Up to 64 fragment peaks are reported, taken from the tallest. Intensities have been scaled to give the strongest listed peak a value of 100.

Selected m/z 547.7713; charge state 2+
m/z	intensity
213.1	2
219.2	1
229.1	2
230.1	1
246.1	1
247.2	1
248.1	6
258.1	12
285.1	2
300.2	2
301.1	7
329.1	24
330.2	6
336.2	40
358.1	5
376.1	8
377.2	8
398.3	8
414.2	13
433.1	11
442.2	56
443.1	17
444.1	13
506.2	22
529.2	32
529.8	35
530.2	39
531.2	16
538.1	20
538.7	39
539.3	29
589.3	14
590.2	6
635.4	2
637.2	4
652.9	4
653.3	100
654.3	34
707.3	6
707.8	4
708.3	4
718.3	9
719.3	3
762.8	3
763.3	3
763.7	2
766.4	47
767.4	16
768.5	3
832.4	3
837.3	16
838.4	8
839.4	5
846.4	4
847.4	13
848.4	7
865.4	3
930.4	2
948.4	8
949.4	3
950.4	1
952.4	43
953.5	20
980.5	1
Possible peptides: {"AADAIFEETK": "99%"}
Modifications: none; Bonds covered: 8 of 9; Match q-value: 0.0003; Protein match: Pumilio homology domain family member 4 (PUF4, P25339); Position in protein: 592-601
Fragment ions: y2+ at 248.1, b3+ at 258.1, a4+ at 301.1, b4+ at 329.1, y3+ at 377.2, a5+ at 414.2, b5+ at 442.2, b5+ isotope at 443.1, y4+ at 506.2, prec-H2O++ at 538.7, b6+ at 589.3, b6+ isotope at 590.2, y5-H2O+ at 635.4, y5+ at 653.3, y5+ isotope at 654.3, b7+ at 718.3, b7+ isotope at 719.3, y6+ at 766.4, y6+ isotope at 767.4, y7+ at 837.3, y7+ isotope at 838.4, b8+ at 847.4, b8+ isotope at 848.4, b9-H2O+ at 930.4, b9+ at 948.4, b9+ isotope at 949.4, y8+ at 952.4, y8+ isotope at 953.5

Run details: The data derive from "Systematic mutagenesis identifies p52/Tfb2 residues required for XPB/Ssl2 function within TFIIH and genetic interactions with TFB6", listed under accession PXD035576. Species: Saccharomyces cerevisiae. The sample: material: Rad3-protein A immunoprecipitate (TFIIH) from whole-cell extract; medium: CSM minus leucine; extract: IgG pull-down, TEV elution, trypsin digest. The sample was digested using trypsin. Measurements were performed with Orbitrap Eclipse as the instrument. Fragment tolerance: 0.5 m/z.